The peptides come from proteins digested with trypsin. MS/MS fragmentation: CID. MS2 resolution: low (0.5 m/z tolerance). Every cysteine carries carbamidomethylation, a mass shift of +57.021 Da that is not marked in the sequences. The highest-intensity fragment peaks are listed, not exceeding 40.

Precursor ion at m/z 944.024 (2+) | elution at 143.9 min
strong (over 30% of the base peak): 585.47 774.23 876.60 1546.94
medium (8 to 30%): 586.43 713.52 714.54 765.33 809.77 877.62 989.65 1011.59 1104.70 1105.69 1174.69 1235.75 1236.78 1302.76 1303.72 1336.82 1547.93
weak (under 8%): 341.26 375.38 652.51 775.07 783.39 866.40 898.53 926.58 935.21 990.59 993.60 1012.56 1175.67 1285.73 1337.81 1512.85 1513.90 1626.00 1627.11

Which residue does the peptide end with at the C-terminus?
R, that is, arginine.

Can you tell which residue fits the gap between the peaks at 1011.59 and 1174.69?
The match is tyrosine (Y): gap 163.10, residue mass 163.06.

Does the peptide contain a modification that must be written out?
No modification to report.

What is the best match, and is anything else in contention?
GVLAPLTMDIYQPILSR
Probability: 0.99
Also possible: none

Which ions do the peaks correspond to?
{"375.38": "y3", "585.47": "y5", "713.52": "y6", "876.60": "y7", "989.65": "y8", "1104.70": "y9", "1235.75": "y10", "1336.82": "y11", "1546.94": "y13", "774.23": "y13 2+", "809.77": "y14 2+", "341.26": "b4", "652.51": "b7", "783.39": "b8", "898.53": "b9", "1011.59": "b10", "1174.69": "b11", "1302.76": "b12", "1512.85": "b14", "1626.00": "b15", "993.60": "b10-H2O", "1285.73": "b12-NH3", "935.21": "precursor-H2O 2+", "586.43": "y5 isotope", "714.54": "y6 isotope", "877.62": "y7 isotope", "990.59": "y8 isotope", "1012.56": "b10 isotope", "1105.69": "y9 isotope", "1175.67": "b11 isotope", "1236.78": "y10 isotope", "1303.72": "b12 isotope", "1337.81": "y11 isotope", "1513.90": "b14 isotope", "1547.93": "y13 isotope", "1627.11": "b15 isotope"}

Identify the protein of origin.
Saccharopine dehydrogenase (NAD(+), L-glutamate-forming) (A0A8W8LL21), residues 942 to 958; the same sequence is also encoded elsewhere (other genes: 1).

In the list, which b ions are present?
b4, b7, b8, b9, b10, b11, b12, b14 and b15.

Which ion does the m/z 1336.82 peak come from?
m/z 1336.82 is identified as y11, representing the last 11 residues (TMDIYQPILSR), charge 1+.

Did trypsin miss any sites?
No.